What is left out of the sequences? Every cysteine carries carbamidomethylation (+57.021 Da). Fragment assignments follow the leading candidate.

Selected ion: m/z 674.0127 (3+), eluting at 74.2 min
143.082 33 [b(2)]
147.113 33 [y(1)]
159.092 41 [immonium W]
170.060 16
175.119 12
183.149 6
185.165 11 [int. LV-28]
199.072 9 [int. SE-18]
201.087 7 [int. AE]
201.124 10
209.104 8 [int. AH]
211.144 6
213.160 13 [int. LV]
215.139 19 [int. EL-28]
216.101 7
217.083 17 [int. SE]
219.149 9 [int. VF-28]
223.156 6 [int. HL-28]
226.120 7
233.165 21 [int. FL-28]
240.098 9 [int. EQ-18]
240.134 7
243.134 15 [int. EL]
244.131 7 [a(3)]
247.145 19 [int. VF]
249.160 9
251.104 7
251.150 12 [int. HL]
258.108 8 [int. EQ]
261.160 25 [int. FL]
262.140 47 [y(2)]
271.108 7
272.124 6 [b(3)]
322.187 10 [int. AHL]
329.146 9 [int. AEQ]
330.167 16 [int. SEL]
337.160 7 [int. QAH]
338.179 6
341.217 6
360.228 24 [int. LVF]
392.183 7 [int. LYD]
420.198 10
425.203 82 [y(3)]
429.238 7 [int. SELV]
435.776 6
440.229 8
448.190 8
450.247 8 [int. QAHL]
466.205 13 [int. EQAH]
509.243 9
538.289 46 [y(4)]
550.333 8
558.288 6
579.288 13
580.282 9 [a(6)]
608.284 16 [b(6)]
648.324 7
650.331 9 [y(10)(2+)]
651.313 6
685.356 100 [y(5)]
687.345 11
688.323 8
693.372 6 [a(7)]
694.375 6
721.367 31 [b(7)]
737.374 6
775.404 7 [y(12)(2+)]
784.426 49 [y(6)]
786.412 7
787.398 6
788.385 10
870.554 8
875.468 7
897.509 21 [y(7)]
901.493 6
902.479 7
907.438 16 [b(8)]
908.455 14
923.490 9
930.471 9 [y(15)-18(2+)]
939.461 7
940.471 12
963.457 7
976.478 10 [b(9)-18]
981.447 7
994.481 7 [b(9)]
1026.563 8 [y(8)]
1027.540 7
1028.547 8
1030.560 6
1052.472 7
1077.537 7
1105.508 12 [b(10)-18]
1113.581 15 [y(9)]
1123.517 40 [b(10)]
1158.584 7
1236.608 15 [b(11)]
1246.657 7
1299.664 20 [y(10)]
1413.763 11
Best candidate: AAEQAHLWSELVFLYDK
Probability correct: 99%
Competing matches: nothing close
Chemical formula: C95H138N22O27
Monoisotopic mass: 2019.0102 Da
Error: +3.0 ppm
Intensity explained: 72%
Bonds covered: 14 of 16
Residues the ladder does not order: Q4-A5

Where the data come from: Proteolytic enzyme: trypsin. The peptide ions were fragmented by HCD.